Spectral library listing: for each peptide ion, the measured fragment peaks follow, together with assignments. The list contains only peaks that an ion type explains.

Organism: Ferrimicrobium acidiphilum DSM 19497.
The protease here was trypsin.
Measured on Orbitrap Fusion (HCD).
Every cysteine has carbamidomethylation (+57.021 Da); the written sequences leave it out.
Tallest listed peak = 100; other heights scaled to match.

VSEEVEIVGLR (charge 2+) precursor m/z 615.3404
345.227|26 "y(3)"
444.292|24 "y(4)"
445.196|27 "b(4)"
557.379|35 "y(5)"
686.421|100 "y(6)"
785.492|100 "y(7)"
914.537|53 "y(8)"
1043.577|66 "y(9)"
Match probability: 99%